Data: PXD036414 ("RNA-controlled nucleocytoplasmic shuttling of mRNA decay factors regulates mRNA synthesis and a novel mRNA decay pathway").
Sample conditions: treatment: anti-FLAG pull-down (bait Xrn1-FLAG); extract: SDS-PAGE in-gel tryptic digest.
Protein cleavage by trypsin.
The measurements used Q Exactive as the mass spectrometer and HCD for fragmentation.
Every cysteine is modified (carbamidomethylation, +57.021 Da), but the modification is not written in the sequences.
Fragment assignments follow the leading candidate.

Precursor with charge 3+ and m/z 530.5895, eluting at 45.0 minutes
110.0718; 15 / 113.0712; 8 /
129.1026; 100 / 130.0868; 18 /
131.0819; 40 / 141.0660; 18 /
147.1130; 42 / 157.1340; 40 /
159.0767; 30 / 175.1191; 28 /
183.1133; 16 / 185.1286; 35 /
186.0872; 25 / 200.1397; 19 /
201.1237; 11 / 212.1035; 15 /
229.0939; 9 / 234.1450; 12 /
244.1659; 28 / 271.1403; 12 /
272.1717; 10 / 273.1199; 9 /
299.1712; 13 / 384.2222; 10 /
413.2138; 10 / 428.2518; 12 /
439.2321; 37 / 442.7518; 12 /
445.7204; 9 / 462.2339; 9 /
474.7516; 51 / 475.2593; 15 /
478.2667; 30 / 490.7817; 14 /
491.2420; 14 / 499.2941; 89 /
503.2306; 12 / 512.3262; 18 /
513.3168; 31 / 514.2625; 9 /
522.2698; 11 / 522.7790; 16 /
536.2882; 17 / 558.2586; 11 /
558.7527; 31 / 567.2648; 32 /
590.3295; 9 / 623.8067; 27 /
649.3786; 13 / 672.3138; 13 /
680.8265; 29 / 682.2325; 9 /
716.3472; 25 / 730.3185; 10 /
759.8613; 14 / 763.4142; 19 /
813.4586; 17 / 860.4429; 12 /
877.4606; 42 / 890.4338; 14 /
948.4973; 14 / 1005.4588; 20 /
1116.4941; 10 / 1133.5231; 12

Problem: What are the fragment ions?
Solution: y1+ 147.11, y2+ 234.15, y4+ 462.23, y5+ 590.33, y8+ 890.43, y8++ 445.72, y9+ 1005.46, y9++ 503.23, y10+ 1133.52, y10++ 567.26, y11++ 623.81, y12++ 680.83, y13++ 716.35, y14++ 759.86, b2+ 159.08, y1-H2O+ 129.10, y1-NH3+ 130.09, y10-NH3+ 1116.49, y10-H2O++ 558.26, y10-NH3++ 558.75, y12-NH3++ 672.31, b2-H2O+ 141.07, b3-H2O+ 212.10, b5-H2O+ 439.23, a2+ 131.08, int(SAN) 273.12, int(ANI) 299.17

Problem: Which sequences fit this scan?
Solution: ASANIQDANDKNNSK
Confidence in the match: very strong